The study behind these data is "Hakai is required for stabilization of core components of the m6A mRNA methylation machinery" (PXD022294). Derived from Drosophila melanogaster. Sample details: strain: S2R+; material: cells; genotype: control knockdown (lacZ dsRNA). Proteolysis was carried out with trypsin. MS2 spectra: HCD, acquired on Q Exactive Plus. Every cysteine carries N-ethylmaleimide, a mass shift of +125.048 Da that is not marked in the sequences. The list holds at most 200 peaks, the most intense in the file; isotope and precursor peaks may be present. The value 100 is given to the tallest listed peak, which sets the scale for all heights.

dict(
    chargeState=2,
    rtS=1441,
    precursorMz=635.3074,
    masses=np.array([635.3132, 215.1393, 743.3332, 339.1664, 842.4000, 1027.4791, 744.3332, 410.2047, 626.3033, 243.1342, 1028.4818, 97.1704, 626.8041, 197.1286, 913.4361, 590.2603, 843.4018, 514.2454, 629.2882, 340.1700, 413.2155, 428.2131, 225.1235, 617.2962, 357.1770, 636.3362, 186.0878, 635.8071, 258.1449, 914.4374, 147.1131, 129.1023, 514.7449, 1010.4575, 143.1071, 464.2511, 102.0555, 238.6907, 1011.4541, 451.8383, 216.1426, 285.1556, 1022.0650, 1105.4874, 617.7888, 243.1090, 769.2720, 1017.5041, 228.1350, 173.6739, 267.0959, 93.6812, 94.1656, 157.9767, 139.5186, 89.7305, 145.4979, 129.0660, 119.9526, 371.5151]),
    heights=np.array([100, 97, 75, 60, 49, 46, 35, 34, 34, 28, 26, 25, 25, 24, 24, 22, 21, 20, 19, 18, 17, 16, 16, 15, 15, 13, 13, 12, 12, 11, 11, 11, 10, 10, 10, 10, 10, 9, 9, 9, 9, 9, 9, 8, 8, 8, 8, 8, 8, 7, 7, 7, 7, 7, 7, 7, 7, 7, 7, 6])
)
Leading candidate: EINAVNSEHEK
Confidence: 99%
Modified residues: none | Calculated monoisotopic mass: 1268.5997 Da | Backbone bonds with an ion: 7 of 10 | From protein: Insulin-degrading enzyme (Ide, P22817) | Species: Drosophila melanogaster | Order taken from the database: E1-I2, S7-E8, H9-E10
Explained peaks:
* 102.0555 = a_1
* 129.1023 = y_1-H2O
* 147.1131 = y_1
* 186.0878 = NA internal
* 215.1393 = a_2
* 216.1426 = a_2 M+1
* 225.1235 = b_2-H2O
* 228.1350 = IN internal
* 243.1342 = b_2
* 258.1449 = y_2-H2O
* 285.1556 = NAV internal
* 339.1664 = b_3-H2O
* 340.1700 = b_3-H2O M+1
* 357.1770 = b_3
* 410.2047 = b_4-H2O
* 413.2155 = y_3
* 428.2131 = b_4
* 514.2454 = y_9++
* 514.7449 = y_9++ M+1
* 626.3033 = precursor-H2O++
* 626.8041 = precursor-H2O++ M+1
* 629.2882 = y_5
* 743.3332 = y_6
* 744.3332 = y_6 M+1
* 842.4000 = y_7
* 843.4018 = y_7 M+1
* 913.4361 = y_8
* 914.4374 = y_8 M+1
* 1010.4575 = y_9-NH3
* 1011.4541 = y_9-NH3 M+1
* 1027.4791 = y_9
* 1028.4818 = y_9 M+1
* 1105.4874 = b_10-H2O